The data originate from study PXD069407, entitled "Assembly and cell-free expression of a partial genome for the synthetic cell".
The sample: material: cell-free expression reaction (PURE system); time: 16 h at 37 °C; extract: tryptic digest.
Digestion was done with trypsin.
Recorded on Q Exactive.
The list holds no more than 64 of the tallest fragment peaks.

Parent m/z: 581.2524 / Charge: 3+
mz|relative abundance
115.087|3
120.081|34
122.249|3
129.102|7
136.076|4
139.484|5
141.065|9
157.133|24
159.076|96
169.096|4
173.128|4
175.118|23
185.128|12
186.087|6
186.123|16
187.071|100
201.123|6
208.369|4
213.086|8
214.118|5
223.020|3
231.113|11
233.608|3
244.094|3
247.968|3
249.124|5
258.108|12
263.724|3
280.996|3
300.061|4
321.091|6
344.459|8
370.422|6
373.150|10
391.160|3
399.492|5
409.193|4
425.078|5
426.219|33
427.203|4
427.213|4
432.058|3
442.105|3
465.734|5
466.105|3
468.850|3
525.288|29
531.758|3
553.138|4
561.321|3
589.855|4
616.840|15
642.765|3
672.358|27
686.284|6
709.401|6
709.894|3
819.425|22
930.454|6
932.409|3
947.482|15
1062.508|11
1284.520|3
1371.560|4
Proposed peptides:
1. DAALSC[Cysteinyl]DQFFVNHR: very likely
Elemental formula: C73H108N22O24S2 | Matched intensity: 75% | Cleavages seen: 11 of 13 | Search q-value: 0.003 | Observed mass: 1740.735 Da
Peaks accounted for:
120.081 immonium F
157.133 internal AL-CO
159.076 a2
173.128 internal LS-CO
175.118 y1
185.128 internal AL
186.123 internal VN-CO
187.071 b2
201.123 internal LS
214.118 internal VN
244.094 internal DQ
258.108 b3
391.160 internal DQF
409.193 y3-NH3
425.078 internal SC[Cysteinyl]D
426.219 y3
465.734 y7-NH3++
466.105 internal C[Cysteinyl]DQ
525.288 y4
531.758 y8++
553.138 internal SC[Cysteinyl]DQ
642.765 y9++
672.358 y5
686.284 y10++
819.425 y6
930.454 y7-NH3
947.482 y7
1062.508 y8
1284.520 y9
1371.560 y10